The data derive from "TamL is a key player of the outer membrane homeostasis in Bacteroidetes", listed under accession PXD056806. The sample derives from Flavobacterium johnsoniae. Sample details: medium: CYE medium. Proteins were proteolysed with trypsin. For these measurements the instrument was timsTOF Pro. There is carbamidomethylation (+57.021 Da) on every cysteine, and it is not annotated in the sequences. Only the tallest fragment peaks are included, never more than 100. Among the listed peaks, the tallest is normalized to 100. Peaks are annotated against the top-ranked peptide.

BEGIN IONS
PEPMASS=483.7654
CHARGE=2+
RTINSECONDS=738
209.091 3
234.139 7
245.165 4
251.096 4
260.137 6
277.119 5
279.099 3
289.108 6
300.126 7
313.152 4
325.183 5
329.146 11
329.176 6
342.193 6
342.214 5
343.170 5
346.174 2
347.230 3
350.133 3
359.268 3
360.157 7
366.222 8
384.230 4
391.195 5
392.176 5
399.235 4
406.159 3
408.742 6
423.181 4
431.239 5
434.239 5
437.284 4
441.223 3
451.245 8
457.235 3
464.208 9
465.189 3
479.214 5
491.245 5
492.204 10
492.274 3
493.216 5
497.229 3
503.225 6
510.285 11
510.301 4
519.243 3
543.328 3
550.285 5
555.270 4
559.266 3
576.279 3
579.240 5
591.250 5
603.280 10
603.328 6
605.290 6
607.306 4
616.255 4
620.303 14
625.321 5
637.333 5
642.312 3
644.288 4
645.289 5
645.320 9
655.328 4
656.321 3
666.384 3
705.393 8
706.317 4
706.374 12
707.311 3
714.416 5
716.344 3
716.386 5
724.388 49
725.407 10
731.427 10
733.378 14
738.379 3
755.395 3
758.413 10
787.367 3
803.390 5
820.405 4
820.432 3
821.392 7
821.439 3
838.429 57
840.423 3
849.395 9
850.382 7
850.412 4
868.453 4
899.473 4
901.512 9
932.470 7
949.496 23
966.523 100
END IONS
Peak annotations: y3 +LSK = 347.230, y4 +Y = 510.285, y5 +D = 625.321, y6 +V = 724.388, y7 +N = 838.429, b3 +KNV = 342.214, b4 +D = 457.235, b5 +Y = 620.303, b6 +L = 733.378, b7 +S = 820.432, y4-H2O = 492.274, y5-H2O = 607.306, y6-H2O = 706.374, y7-NH3 = 821.392, b3-NH3 = 325.183, b5-NH3 = 603.280, b7-NH3 = 803.390, a6 = 705.393, precursor = 966.523, internal-NVD = 329.146, internal-DYLS = 479.214, b7 isotope = 821.439
Proposed sequence: KNVDYLSK - 99%
PTMs: none
Monoisotopic mass: 965.5182 Da
Precursor mass error: -2.0 ppm
Order taken from the database: none